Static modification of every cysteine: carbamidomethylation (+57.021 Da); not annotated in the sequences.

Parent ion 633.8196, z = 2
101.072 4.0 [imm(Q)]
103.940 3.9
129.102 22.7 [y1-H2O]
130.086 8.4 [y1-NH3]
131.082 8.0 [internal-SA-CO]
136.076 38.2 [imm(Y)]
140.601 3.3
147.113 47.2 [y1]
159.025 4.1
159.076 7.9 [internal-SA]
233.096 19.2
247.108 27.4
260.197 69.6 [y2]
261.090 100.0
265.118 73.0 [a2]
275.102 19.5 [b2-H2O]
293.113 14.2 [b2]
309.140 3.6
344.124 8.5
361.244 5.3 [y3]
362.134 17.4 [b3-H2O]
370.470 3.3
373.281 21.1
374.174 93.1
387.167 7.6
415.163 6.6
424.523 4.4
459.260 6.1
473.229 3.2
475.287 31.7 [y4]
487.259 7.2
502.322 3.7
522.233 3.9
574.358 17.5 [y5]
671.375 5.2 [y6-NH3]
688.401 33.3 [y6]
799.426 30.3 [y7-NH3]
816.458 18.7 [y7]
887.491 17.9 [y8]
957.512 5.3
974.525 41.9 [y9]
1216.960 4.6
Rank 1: EYSAQNVNTLK
Conf.: very high
Theoretical neutral mass: 1265.6252 Da
Bonds covered: 9 of 10
From protein: MerR family transcriptional regulator (PV946_17860, A0AAP3YHD0)
Neutral mass: 1265.625 Da
Order taken from the database: E1-Y2

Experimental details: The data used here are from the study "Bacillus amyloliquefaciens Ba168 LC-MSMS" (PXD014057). The biological source of the sample is Bacillus amyloliquefaciens. The sample was digested using trypsin. The data come from Q Exactive.